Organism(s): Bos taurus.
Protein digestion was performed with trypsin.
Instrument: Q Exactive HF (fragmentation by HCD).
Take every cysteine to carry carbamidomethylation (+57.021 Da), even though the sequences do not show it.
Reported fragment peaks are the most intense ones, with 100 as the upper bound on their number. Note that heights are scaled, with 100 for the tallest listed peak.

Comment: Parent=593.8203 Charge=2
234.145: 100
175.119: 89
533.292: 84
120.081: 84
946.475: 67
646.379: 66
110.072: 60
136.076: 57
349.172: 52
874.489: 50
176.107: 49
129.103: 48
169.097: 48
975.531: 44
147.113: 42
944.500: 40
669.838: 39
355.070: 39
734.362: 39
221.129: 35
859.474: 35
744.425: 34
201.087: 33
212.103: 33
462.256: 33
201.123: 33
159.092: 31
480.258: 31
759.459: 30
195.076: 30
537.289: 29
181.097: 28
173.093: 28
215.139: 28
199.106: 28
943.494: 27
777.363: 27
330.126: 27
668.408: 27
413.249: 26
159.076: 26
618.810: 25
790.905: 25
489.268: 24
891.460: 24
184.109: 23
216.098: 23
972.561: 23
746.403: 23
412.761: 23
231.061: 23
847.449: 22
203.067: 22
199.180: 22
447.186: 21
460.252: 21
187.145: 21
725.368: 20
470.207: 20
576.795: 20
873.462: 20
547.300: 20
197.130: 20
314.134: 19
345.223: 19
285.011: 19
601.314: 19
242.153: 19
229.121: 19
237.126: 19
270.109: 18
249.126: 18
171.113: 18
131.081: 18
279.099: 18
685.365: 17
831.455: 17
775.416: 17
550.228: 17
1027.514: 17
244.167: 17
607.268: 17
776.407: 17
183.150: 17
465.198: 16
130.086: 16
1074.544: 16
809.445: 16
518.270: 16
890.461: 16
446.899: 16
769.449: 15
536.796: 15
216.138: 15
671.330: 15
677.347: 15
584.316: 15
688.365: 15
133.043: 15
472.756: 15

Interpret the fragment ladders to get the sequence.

The precursor, m/z 593.8203 with charge state 2+, has neutral mass 1185.626 Da.

y series, read from the C-terminus, beginning at water plus a proton (19.018):
y1 147.113: +128.095 = K
y2 234.145: +87.032 = S
y3 349.172: +115.027 = D
y4 462.256: +113.084 = L/I
y5 533.292: +71.036 = A
y6 646.379: +113.087 = L/I
y7 759.459: +113.080 = L/I
y8 874.489: +115.030 = D
y9 975.531: +101.042 = T
Final y -> MH+: 211.10 = possibly N + P

Together the steps give <211.10>TDLLALDSK, with each open stretch written as its mass. Any L could be I.

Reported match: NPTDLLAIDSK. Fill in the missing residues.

- NP: calculated 211.096, observed 211.10
The peptide's calculated mass is 1185.624 Da.

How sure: 0.99
What each peak is:
129.103  y1-H2O
130.086  y1-NH3
147.113  y1
184.109  a2
195.076  b2-NH3
212.103  b2
216.138  y2-H2O
234.145  y2
314.134  internal-PTD
349.172  y3
462.256  y4
533.292  y5
536.796  y10 2+
646.379  y6
759.459  y7
874.489  y8
975.531  y9